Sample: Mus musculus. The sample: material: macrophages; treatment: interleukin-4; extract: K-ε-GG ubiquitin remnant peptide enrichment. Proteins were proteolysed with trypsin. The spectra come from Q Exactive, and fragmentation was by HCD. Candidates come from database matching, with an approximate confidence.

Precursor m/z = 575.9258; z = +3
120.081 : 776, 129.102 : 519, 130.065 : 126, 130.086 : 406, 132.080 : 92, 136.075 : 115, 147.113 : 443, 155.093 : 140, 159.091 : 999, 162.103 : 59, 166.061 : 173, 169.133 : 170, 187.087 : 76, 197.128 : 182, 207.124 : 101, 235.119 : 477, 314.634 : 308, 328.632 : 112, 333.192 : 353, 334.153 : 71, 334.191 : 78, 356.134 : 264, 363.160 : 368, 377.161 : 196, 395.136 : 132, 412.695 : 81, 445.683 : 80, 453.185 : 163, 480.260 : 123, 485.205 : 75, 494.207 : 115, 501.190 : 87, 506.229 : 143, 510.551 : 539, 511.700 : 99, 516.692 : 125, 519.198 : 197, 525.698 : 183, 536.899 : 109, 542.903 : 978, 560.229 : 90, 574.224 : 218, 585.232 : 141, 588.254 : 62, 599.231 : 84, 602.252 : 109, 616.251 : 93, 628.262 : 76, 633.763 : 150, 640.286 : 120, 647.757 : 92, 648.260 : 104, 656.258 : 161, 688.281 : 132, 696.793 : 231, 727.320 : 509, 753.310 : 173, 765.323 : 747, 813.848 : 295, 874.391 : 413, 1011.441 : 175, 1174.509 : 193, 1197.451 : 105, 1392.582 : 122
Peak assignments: 159.091 imm. W | 542.903 y11+++ | 120.081 imm. F | 765.323 y10++ | 510.551 y10+++ | 129.102 y1-H2O+ | 727.320 y5+ | 235.119 internal-PH | 147.113 y1+ | 874.391 y6+ | 130.086 y1-NH3+ | 333.192 y2+ | 813.848 y11++ | 356.134 internal-HW(diox) | 696.793 y9++ | 519.198 internal-HW(diox)Y | 1174.509 y8+ | 197.128 b2+ | 1011.441 y7+ | 753.310 internal-PHW(diox)YH | 169.133 a2+ | 453.185 internal-PHW(diox) | 656.258 internal-HW(diox)YH | 506.229 y7++ | 395.136 internal-FSC(cam) | 688.281 b10-H2O++ | 480.260 y3+ | 1392.582 y9+ | 640.286 y4+ | 136.075 imm. Y | 207.124 internal-PH-CO | 616.251 internal-PHW(diox)Y | 334.191 b3+ | 334.153 internal-FW
Best match: VPHW(diox)YHFSC(cam)FWK (fairly confident, 90%)
Mods: dioxidation on W4 and carbamidomethylation on C9
Mass error: -0.1 ppm
From protein: Poly [ADP-ribose] polymerase 1 (Parp1, P11103)
Taxon: Mus musculus
Measured neutral mass: 1724.756 Da